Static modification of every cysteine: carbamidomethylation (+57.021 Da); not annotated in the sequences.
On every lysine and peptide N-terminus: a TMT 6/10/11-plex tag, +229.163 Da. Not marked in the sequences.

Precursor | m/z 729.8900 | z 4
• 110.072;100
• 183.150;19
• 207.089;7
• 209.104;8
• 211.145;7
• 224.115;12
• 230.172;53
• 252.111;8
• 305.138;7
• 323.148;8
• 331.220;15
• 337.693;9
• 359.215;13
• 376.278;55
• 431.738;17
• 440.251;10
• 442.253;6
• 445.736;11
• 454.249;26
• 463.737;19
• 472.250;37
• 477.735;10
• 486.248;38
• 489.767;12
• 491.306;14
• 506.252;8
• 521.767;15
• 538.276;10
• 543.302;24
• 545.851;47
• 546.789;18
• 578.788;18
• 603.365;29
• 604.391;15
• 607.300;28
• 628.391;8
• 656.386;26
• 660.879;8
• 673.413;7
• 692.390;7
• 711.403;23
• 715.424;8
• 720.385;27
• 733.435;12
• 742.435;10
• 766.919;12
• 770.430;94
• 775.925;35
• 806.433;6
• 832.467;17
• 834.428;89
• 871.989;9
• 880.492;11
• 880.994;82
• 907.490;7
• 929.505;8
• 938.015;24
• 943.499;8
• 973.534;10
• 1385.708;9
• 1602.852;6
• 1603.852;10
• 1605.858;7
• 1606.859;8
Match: EM(+15.99)TINHANPIETDDKELDK
Reliability: high
Explained intensity: 80%
Bond coverage: 18 of 18
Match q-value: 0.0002
Source protein: Uncharacterized protein (Dhaf_3280, B8G2E8)
Position in protein: 248-266
Taxon: Desulfitobacterium hafniense
Observed mass: 2915.531 Da
Identified fragments:
• 110.072;100 imm(H)
• 183.150;19 int(PI-CO)
• 207.089;7 ?
• 209.104;8 int(HA)
• 211.145;7 int(PI)
• 224.115;12 int(NH-CO)
• 230.172;53 cleaved tag
• 252.111;8 int(NH)
• 305.138;7 ?
• 323.148;8 int(NHA)
• 331.220;15 a1+
• 337.693;9 ?
• 359.215;13 b1+
• 376.278;55 y1+
• 431.738;17 ?
• 440.251;10 ?
• 442.253;6 b2-CH4SO+
• 445.736;11 ?
• 454.249;26 ?
• 463.737;19 ?
• 472.250;37 ?
• 477.735;10 b6-NH3++
• 486.248;38 b6++
• 489.767;12 ?
• 491.306;14 y2+
• 506.252;8 b2+
• 521.767;15 b7++
• 538.276;10 ?
• 543.302;24 b3-CH4SO+
• 545.851;47 y5++
• 546.789;18 ?
• 578.788;18 b8++
• 603.365;29 y6++
• 604.391;15 y3+
• 607.300;28 b3+
• 628.391;8 ?
• 656.386;26 b4-CH4SO+
• 660.879;8 y7++
• 673.413;7 ?
• 692.390;7 a4+
• 711.403;23 y8++
• 715.424;8 y4-H2O+
• 720.385;27 b4+
• 733.435;12 y4+
• 742.435;10 ?
• 766.919;12 y9-H2O++
• 770.430;94 b5-CH4SO+
• 775.925;35 y9++
• 806.433;6 a5+
• 832.467;17 y10++
• 834.428;89 b5+
• 871.989;9 y11-H2O++
• 880.492;11 ?
• 880.994;82 y11++
• 907.490;7 b6-CH4SO+
• 929.505;8 y12-NH3++
• 938.015;24 y12++
• 943.499;8 ?
• 973.534;10 y13++
• 1385.708;9 ?
• 1602.852;6 ?
• 1603.852;10 ?
• 1605.858;7 ?
• 1606.859;8 ?

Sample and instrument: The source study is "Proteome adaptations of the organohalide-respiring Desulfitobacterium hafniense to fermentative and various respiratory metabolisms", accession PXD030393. Source species: Desulfitobacterium hafniense DCB-2. Recorded for this sample: strain: DCB-2; material: cells; extract: OFF-Gel peptide fraction; fraction: 02. The digestion used trypsin. Which instrument and fragmentation? Orbitrap Fusion Lumos and HCD.